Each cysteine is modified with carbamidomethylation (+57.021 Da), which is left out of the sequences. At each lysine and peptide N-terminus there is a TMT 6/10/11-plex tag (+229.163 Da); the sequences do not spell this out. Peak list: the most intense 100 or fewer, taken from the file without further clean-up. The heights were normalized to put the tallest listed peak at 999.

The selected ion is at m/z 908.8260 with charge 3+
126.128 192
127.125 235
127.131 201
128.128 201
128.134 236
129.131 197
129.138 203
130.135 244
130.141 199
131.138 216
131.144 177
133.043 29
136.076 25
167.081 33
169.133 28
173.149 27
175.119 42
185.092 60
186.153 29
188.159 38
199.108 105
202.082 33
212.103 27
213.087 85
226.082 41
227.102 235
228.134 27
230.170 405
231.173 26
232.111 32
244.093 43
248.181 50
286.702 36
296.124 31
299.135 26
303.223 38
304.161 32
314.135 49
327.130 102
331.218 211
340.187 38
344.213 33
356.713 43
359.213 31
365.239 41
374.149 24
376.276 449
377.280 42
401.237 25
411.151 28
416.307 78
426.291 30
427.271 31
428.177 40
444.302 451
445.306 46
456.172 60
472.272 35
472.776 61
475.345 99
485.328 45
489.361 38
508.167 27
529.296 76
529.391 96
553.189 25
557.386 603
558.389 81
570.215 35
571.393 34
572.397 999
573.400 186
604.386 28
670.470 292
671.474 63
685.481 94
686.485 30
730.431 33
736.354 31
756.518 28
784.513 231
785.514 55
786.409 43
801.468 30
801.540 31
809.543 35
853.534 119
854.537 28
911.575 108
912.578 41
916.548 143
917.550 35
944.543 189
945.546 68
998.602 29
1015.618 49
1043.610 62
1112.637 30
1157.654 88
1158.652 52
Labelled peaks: reporter = 126.128 | reporter = 127.125 | reporter = 127.131 | reporter = 128.128 | reporter = 128.134 | reporter = 129.131 | reporter = 129.138 | reporter = 130.135 | reporter = 130.141 | reporter = 131.138 | reporter = 131.144 | C(cam) immonium = 133.043 | int SP-H2O = 167.081 | int SP = 185.092 | int PE-CO = 199.108 | int NS = 202.082 | int NP = 212.103 | int PD = 213.087 | int NE-H2O = 226.082 | int PE = 227.102 | int LN = 228.134 | whole tag = 230.170 | whole tag isotope = 231.173 | int NE = 244.093 | y3^2 = 286.702 | int SPE-H2O = 296.124 | int NSP = 299.135 | a1 = 303.223 | int SPE = 314.135 | int NPD = 327.130 | b1 = 331.218 | int PEI = 340.187 | int NCV = 374.149 | y1 = 376.276 | y1 isotope = 377.280 | a2 = 416.307 | b2-H2O = 426.291 | int ENSP = 428.177 | b2 = 444.302 | b2 isotope = 445.306 | int PDNE = 456.172 | y2 = 475.345 | a3 = 529.391 | b3 = 557.386 | b3 isotope = 558.389 | int PDNEN = 570.215 | y3 = 572.397 | y3 isotope = 573.400 | b4 = 670.470 | b4 isotope = 671.474 | y4 = 685.481 | y4 isotope = 686.485 | a5 = 756.518 | b5 = 784.513 | b5 isotope = 785.514 | y6 = 911.575 | y6 isotope = 912.578 | a6 = 916.548 | a6 isotope = 917.550 | b6 = 944.543 | b6 isotope = 945.546 | y7 = 998.602 | a7 = 1015.618 | b7 = 1043.610 | b8 = 1157.654 | b8 isotope = 1158.652
Peptide matches:
1) TLILNCVNPDNENSPEIPVK: very strong
Modifications: only the fixed ones | Calculated mass: 2723.4570 Da | Precursor mass error: -0.3 ppm | From protein: Plexin-A2 (Plxna2, D3ZWP6) | Protein positions: 1499-1518 | Protein's organism: Rattus norvegicus | Neutral mass: 2723.456 Da | Order not shown by the fragments: P9-N13, P15-E16

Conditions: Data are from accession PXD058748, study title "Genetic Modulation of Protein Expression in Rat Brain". The sample is from Rattus norvegicus. Sample conditions: material: whole brain. The protein sample was treated with trypsin for digestion. Instrument and fragmentation method: Orbitrap Fusion, HCD.